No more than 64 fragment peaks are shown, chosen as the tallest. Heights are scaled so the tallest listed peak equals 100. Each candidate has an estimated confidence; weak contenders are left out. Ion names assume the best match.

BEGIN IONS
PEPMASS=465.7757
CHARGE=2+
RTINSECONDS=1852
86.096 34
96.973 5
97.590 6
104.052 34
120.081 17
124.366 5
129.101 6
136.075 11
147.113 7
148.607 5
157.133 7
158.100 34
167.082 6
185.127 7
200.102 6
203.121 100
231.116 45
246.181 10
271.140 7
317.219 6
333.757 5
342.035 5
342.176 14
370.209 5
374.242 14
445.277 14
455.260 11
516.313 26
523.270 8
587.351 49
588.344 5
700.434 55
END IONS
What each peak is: 86.096 Imm-L/I, 104.052 Imm-M, 129.101 y1-H2O, 147.113 y1, 157.133 internal IA-CO, 185.127 internal IA, 200.102 internal AAG, 203.121 a2, 231.116 b2, 246.181 y2, 271.140 internal AAAG, 317.219 y3, 374.242 y4, 445.277 y5, 516.313 y6, 587.351 y7, 700.434 y8
Peptide matches:
1) MVIAAAGAVK [99%]
Theoretical neutral mass: 929.5368 Da
Precursor mass error: +0.0 ppm
Explained intensity: 75%
Bonds covered: 8 of 9
Residues the ladder does not order: M1-V2

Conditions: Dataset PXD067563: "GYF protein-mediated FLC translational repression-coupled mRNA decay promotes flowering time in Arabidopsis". Sample: Arabidopsis thaliana. Proteins were proteolysed with trypsin. The fragmentation method was HCD, and the measurements were made on Orbitrap Eclipse.